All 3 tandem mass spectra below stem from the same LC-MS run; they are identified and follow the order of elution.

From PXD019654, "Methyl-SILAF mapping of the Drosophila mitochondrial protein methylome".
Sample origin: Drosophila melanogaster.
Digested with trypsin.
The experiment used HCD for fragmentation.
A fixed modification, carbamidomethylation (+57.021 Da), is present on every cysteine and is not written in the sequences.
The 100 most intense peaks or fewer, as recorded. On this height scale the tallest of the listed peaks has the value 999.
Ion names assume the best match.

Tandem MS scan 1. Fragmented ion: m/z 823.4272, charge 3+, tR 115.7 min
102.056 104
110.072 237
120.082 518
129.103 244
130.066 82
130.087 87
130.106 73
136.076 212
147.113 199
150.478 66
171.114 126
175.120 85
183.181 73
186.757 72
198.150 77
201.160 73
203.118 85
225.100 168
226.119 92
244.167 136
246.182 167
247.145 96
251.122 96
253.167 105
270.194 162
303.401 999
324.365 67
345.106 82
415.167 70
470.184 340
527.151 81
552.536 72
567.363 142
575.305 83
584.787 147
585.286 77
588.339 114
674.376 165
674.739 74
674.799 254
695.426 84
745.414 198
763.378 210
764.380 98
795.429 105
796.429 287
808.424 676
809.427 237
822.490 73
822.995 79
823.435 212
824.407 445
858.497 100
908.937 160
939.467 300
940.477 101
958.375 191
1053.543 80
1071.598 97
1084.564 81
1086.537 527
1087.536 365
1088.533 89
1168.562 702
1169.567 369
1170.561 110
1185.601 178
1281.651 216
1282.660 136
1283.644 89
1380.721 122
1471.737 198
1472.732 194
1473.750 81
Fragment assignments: y1 147.11, y2 246.18, y6 588.34, y8 808.42, y9 939.47, y10 1086.54, y11 1185.60, b2 270.19, b5 567.36, b6 695.43, b10 1053.54, b11 1168.56, b11++ 584.79, b12 1281.65, b13 1380.72, y1-H2O 129.10, y1-NH3 130.09, b2-NH3 253.17, b3-H2O++ 175.12, int(VF) 247.15, int(DGGD) 345.11, immonium E 102.06, immonium F 120.08, immonium Y 136.08, b11++ iso1 585.29, y8 iso1 809.43, y9 iso1 940.48, y10 iso1 1087.54, y10 iso2 1088.53, b11 iso1 1169.57, b11 iso2 1170.56, b12 iso1 1282.66
Peptide call: IRPTVQEDGGDIVFMGYEGGVVK with an M+2 precursor
Confidence in the match: very high
Mods: none
Calculated monoisotopic mass: 2465.2261 Da
Share of listed intensity explained: 51%

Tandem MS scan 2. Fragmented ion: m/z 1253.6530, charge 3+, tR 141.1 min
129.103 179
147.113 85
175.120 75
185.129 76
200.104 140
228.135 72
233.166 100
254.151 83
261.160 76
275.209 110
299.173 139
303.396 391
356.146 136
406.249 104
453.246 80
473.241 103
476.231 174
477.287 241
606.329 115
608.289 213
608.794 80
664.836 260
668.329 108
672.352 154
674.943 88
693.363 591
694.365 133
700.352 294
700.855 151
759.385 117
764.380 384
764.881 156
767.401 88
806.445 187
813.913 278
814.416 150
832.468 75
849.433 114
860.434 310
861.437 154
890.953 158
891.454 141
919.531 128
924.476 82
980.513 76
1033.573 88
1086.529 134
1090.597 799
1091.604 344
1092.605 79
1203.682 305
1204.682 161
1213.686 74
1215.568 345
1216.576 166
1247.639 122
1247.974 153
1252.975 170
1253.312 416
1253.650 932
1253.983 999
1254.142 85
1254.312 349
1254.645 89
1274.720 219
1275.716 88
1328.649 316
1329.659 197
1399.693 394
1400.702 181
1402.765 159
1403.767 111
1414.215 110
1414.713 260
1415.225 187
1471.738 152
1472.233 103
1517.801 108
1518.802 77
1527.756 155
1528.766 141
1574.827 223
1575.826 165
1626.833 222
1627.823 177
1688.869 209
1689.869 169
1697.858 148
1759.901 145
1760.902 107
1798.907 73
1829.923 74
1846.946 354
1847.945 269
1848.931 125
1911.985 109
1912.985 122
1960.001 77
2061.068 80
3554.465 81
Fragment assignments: y1 147.11, y2 275.21, y3 406.25, y4 477.29, y5 606.33, y6 693.36, y7 806.45, y8 919.53, y9 1033.57, y10 1090.60, y11 1203.68, y12 1274.72, y13 1402.77, y14 1517.80, y15 1574.83, y16 1688.87, y17 1759.90, y18 1846.95, y19++ 980.51, y20 2061.07, b4 476.23, b6 672.35, b7 759.39, b8 860.43, b10 1086.53, b11 1215.57, b11++ 608.29, b12 1328.65, b12++ 664.84, b13 1399.69, b13++ 700.35, b14 1527.76, b14++ 764.38, b15 1626.83, b15++ 813.91, b16 1697.86, b16++ 849.43, b17 1798.91, b18 1911.99, y1-H2O 129.10, y18-NH3 1829.92, b17-H2O++ 890.95, p-NH3+++ 1247.64, p+++ 1253.31, int(IA) 185.13, int(AQ) 200.10, int(QV) 228.14, int(AQV) 299.17, int(PEE) 356.15, int(PEEIAQ) 668.33, b11++ iso1 608.79, y6 iso1 694.37, b13++ iso1 700.86, b14++ iso1 764.88, b15++ iso1 814.42, b8 iso1 861.44, b17-H2O++ iso1 891.45, y10 iso1 1091.60, y10 iso2 1092.61, y11 iso1 1204.68, b11 iso1 1216.58, p-NH3+++ iso1 1247.97, p+++ iso1 1253.65, p+++ iso2 1253.98, p+++ iso3 1254.31, y12 iso1 1275.72, b12 iso1 1329.66, b13 iso1 1400.70, y13 iso1 1403.77, y14 iso1 1518.80, b14 iso1 1528.77, y15 iso1 1575.83, b15 iso1 1627.82, y16 iso1 1689.87, y17 iso1 1760.90, y18 iso1 1847.95, b18 iso1 1912.99
Peptide call: TMSRPVSTPEEIAQVATISANGDQAIGNLISEAMKK with an M+1 precursor
Confidence in the match: very high
Mods: none
Calculated monoisotopic mass: 3756.9026 Da
Share of listed intensity explained: 85%
Protein: Heat shock protein 60A (Hsp60A, O02649)
Position in protein: 153-188

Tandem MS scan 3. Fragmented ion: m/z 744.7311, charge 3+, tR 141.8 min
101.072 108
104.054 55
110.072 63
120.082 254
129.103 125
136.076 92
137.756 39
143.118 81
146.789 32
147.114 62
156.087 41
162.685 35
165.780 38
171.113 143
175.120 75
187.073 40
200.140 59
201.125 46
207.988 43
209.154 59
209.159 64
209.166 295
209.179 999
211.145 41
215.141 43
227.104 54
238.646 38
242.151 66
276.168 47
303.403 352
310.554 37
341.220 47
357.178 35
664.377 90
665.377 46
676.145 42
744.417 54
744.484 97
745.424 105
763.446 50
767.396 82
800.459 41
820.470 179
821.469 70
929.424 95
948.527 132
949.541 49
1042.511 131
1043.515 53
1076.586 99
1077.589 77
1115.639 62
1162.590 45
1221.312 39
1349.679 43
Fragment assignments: y1 175.12, y2 276.17, y5 664.38, y6 763.45, y7 820.47, y8 948.53, y9 1076.59, b2 187.07, b8 929.42, b9 1042.51, immonium Q 101.07, immonium F 120.08, y5 iso1 665.38, y7 iso1 821.47, b9 iso1 1043.52, y9 iso1 1077.59
Peptide call: DAQKELDEIIQQGVFQITR with an M+1 precursor
Confidence in the match: very high
Mods: none
Calculated monoisotopic mass: 2230.1594 Da
Share of listed intensity explained: 29%
Protein: ATP-dependent RNA helicase SUV3 homolog, mitochondrial (Suv3, Q9VN03)
Position in protein: 645-663